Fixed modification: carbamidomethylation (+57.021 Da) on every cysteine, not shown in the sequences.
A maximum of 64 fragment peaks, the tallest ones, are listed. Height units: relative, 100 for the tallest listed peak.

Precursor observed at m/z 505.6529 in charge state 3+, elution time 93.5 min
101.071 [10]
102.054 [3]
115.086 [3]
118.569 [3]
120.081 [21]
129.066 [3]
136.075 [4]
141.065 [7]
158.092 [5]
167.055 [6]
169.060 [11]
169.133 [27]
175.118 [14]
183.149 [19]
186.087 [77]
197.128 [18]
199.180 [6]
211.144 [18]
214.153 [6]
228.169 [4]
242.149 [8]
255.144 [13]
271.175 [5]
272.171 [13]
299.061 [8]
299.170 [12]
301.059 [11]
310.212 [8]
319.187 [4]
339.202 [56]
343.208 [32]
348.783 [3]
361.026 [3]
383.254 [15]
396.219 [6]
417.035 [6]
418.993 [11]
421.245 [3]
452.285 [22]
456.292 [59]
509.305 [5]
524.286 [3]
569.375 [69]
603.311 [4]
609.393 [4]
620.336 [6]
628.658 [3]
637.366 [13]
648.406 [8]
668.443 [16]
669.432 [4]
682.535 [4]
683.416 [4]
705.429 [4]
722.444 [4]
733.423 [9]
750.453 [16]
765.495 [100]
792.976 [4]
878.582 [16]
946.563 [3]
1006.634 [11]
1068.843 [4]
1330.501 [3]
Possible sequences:
* ANLPLQLPVLIAPR [almost certain]
Mods: none | Precursor mass error: +1.6 ppm | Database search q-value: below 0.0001 | Stretches of unproven order: none
Fragment matches: immonium Q 101.071 | a2 158.092 | b2-NH3 169.060 | internal PV-CO 169.133 | y1 175.118 | internal LP-CO 183.149 | b2 186.087 | internal PV 197.128 | internal LP 211.144 | internal LQ-CO 214.153 | internal LQ 242.149 | y2-NH3 255.144 | a3 271.175 | y2 272.171 | b3 299.170 | internal LPV 310.212 | internal PLQ 339.202 | y3 343.208 | y7++ 383.254 | b4 396.219 | internal LPLQ 452.285 | y4 456.292 | b5 509.305 | y5 569.375 | b6-NH3 620.336 | b6 637.366 | internal PLQLPV 648.406 | y6 668.443 | y13++ 722.444 | b7-NH3 733.423 | b7 750.453 | y7 765.495 | y8 878.582 | b9 946.563 | y9 1006.634

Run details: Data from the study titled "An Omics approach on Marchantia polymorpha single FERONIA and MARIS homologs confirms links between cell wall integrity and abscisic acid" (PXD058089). Sample from Marchantia polymorpha. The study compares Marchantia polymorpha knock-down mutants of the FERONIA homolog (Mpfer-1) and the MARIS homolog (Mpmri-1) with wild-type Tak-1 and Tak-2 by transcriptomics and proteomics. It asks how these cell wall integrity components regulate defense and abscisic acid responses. Experimental condition: run type: fraction series; material: thallus with rhizoids; pooled conditions: Tak-1, Tak-2, Mpfer-1, Mpmri-1; extract: strong cation exchange fractionation; fraction: SCX fraction 8. The digest was prepared with trypsin. Instrument: Q Exactive Plus; fragmentation: HCD.